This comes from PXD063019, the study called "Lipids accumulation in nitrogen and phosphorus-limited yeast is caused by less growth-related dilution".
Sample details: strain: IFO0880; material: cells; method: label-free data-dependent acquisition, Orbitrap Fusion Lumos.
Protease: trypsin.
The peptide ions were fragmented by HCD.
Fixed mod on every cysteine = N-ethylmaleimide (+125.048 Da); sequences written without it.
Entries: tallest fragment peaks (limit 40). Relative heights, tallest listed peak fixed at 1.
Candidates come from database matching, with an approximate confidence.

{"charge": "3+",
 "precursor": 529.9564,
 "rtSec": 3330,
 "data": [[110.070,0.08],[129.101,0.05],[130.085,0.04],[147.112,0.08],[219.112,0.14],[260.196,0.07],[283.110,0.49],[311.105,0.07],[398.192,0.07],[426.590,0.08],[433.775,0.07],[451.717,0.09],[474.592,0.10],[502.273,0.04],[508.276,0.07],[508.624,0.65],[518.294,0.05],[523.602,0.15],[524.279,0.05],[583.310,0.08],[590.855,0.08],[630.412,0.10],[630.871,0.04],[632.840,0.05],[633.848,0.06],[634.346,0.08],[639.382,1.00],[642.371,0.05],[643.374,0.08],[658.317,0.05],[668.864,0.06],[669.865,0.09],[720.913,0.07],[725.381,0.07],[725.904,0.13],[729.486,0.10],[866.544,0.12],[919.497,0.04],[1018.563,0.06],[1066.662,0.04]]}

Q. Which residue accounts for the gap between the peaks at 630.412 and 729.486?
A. The separation is 99.074, consistent with valine (V) at residue mass 99.068.

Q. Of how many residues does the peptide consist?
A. 14 residues long.

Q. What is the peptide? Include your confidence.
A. M[Oxidation]YPNSIHVTAVVLK
P(correct): 99%

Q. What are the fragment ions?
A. 639.382 [y12^2] | 508.624 [precursor-CH4SO^3] | 283.110 [a2] | 866.544 [y8] | 729.486 [y7] | 630.412 [y6] | 426.590 [y12^3] | 147.112 [y1] | 110.070 [immonium H] | 590.855 [y11^2] | 260.196 [y2] | 433.775 [y8^2] | 720.913 [y13^2] | 311.105 [b2] | 129.101 [y1-H2O] | 524.279 [precursor-NH3^3] | 658.317 [b6-CH4SO] | 1066.662 [y10] | 130.085 [y1-NH3] | 630.871 [y12-NH3^2]